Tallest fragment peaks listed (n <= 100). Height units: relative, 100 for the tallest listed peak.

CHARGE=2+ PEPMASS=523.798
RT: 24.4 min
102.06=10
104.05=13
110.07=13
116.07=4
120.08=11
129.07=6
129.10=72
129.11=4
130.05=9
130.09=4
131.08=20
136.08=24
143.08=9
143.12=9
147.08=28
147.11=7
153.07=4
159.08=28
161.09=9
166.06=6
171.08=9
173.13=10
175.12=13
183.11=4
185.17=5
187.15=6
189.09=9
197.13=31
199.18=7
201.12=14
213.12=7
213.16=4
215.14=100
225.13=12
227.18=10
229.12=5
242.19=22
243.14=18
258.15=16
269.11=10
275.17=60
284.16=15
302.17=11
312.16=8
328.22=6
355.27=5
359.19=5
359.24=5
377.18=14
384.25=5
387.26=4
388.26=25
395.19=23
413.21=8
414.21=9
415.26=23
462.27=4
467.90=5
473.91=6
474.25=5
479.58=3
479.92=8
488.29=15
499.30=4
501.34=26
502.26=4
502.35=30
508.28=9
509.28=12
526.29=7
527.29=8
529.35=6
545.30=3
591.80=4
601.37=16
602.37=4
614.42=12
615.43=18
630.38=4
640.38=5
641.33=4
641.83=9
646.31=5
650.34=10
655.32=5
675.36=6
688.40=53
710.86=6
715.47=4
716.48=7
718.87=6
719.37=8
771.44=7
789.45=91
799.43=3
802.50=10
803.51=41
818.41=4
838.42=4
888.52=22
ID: SAVTSIEAIR (0.99)
Mods: none
Cleavages seen: 7 of 9
Residues whose order the peaks leave open: S1-A2, A8-I9
Fragment annotation:
* 789.45 = y7
* 688.40 = y6
* 159.08 = b2
* 888.52 = y8
* 131.08 = a2
* 601.37 = y5
* 258.15 = b3
* 488.29 = y4
* 284.16 = int. TSI-18
* 175.12 = y1
* 302.17 = int. TSI
* 102.06 = E immonium
* 771.44 = y7-18
* 359.24 = y3
* 359.19 = b4
* 129.11 = R immonium

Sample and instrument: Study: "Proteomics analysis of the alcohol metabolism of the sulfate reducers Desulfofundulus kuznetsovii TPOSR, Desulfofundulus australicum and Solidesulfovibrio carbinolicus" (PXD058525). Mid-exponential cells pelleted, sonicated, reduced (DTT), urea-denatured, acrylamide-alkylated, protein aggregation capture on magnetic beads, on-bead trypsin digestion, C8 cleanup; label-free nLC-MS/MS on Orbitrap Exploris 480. Recorded for this sample: material: cells; genotype: wild type; treatment: electron donor: methanol; dose: 20 mM; medium: sulfate basal medium with cobalt and vitamin B12; time: mid-exponential phase. Proteins were proteolysed with trypsin. The measurements used Orbitrap Exploris 480 as the mass spectrometer and HCD for fragmentation.